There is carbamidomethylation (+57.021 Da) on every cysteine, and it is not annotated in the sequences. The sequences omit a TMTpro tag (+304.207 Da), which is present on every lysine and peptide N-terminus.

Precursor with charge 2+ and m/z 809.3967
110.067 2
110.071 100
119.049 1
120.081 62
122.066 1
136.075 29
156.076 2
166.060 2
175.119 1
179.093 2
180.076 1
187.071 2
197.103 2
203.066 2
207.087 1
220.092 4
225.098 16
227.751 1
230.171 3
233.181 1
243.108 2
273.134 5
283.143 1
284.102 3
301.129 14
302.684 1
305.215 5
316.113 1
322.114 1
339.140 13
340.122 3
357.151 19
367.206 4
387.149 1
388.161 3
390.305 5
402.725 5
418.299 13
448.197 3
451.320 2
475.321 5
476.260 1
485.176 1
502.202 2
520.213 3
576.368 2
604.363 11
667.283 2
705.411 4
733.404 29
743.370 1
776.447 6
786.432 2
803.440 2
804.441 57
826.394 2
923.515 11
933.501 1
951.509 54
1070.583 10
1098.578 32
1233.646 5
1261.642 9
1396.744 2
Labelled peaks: y2+ +SN (220.092) | y3+ +H (357.151) | y4+ +Y (520.213) | y5+ +F (667.283) | b1+ +L (418.299) | b2+ +G (475.321) | b3+ +E (604.363) | b4+ +E (733.404) | b5+ +A (804.441) | b6+ +F (951.509) | b7+ +F (1098.578) | b8+ +Y (1261.642) | b10++ +HS (743.370) | y2-NH3+ (203.066) | y3-H2O+ (339.140) | y3-NH3+ (340.122) | y4-H2O+ (502.202) | b5-H2O+ (786.432) | b6-H2O+ (933.501) | a1+ (390.305) | a3+ (576.368) | a4+ (705.411) | a5+ (776.447) | a6+ (923.515) | a7+ (1070.583) | a8+ (1233.646) | internal GE (187.071) | internal HS-CO (197.103) | internal HS-H2O (207.087) | internal HS (225.098) | internal YH-CO (273.134) | internal YH (301.129) | internal GEE (316.113) | internal GEEA (387.149) | internal YHS (388.161) | internal FYH (448.197) | imm. H (110.071) | imm. F (120.081) | imm. Y (136.075) | intact tag (305.215)
Peptide candidates: {"LGEEAFFYHSN": "firm, 99%"}
PTMs: only the fixed ones | Precursor error: -0.4 ppm | Bond coverage: 10 of 10 | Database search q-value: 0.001 | Taxon: Homo sapiens | Measured neutral mass: 1616.779 Da | Peptide ends: one end was not made by the enzyme

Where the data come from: Sample organism: Homo sapiens. The peptides result from digestion with trypsin. Note that fragmentation was by HCD.